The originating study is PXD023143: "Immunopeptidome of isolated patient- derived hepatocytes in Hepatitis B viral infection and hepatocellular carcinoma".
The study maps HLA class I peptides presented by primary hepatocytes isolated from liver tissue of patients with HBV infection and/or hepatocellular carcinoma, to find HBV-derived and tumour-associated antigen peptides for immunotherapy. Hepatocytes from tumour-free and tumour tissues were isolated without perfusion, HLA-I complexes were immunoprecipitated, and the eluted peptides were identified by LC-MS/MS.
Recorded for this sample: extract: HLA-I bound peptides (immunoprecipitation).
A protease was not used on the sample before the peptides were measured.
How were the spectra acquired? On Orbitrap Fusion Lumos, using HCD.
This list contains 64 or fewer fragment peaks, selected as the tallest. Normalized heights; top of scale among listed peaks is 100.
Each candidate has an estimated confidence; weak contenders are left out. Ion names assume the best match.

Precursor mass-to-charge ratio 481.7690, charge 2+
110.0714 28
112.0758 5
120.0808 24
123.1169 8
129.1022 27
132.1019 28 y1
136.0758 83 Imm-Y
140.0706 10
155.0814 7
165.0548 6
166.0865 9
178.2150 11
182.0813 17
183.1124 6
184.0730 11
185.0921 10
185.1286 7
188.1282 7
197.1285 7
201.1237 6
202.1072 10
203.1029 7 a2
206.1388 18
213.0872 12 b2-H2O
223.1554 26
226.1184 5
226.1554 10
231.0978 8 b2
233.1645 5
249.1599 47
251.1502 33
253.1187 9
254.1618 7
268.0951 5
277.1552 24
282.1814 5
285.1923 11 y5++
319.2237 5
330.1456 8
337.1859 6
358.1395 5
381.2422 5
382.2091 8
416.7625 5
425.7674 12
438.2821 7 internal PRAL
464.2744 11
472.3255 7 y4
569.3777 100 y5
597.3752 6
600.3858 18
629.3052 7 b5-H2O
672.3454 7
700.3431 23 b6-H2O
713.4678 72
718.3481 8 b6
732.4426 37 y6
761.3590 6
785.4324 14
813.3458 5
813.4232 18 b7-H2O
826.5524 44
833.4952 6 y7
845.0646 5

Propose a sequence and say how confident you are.
ETYPRALL, almost certain

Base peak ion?
mz=569.3777; ion=y5; description=the last 5 residues (PRALL), charge 1+

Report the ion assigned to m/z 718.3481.
Peak at m/z 718.3481, assigned b6: the first 6 residues (ETYPRA), charge 1+.

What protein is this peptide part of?
Protein sel-1 homolog 1 (SEL1L, Q9UBV2), residues 609 to 616.